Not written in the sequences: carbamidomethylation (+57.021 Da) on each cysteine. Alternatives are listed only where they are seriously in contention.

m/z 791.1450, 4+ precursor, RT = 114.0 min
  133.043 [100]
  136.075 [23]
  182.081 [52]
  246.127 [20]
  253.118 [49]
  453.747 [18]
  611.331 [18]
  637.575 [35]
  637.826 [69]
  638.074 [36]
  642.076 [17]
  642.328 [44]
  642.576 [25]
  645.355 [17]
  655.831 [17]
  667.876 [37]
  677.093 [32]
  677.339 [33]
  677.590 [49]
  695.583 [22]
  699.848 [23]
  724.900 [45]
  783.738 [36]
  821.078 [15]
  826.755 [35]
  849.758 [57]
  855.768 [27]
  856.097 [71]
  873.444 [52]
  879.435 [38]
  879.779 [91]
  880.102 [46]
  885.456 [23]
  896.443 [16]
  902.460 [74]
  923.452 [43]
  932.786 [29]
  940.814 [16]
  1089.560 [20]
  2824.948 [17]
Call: SRNSKPVHTTILNPHIHLMGDESACIAY
Conf.: 90%
PTMs: only the fixed ones
Molecular formula: C136H217N41O42S2
Bond coverage: 11 of 27
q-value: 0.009
From protein: Calcium/calmodulin-dependent protein kinase type II subunit alpha (CAMK2A, Q9UQM7)
Residues: 404-431
Organism: Homo sapiens
Precursor neutral mass: 3160.551 Da
Stretches of unproven order: S1-H8, T9-I11, P14-D21
Assigned peaks:
  133.043 [100] = imm C(cam)
  136.075 [23] = imm Y
  182.081 [52] = y1
  246.127 [20] = ?
  253.118 [49] = y2
  453.747 [18] = b8++
  611.331 [18] = b11++
  637.575 [35] = ?
  637.826 [69] = ?
  638.074 [36] = ?
  642.076 [17] = ?
  642.328 [44] = ?
  642.576 [25] = ?
  645.355 [17] = ?
  655.831 [17] = ?
  667.876 [37] = b12++
  677.093 [32] = ?
  677.339 [33] = ?
  677.590 [49] = ?
  695.583 [22] = ?
  699.848 [23] = ?
  724.900 [45] = b13++
  783.738 [36] = b21+++
  821.078 [15] = ?
  826.755 [35] = b22+++
  849.758 [57] = ?
  855.768 [27] = b23+++
  856.097 [71] = b23+++ M+1
  873.444 [52] = ?
  879.435 [38] = b24+++
  879.779 [91] = ?
  880.102 [46] = ?
  885.456 [23] = ?
  896.443 [16] = ?
  902.460 [74] = ?
  923.452 [43] = ?
  932.786 [29] = b25+++
  940.814 [16] = ?
  1089.560 [20] = ?
  2824.948 [17] = ?

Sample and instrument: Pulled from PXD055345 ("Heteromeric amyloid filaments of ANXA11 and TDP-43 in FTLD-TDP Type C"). This sample is of Homo sapiens origin. Sample conditions: material: prefrontal cortex, sarkosyl-insoluble filament extract; clinical group: FTLD-TDP type C; extract: sarkosyl-insoluble, chymotrypsin digest; fraction: 4. Digestion was done with chymotrypsin. Instrument: Q Exactive Plus; fragmentation: HCD.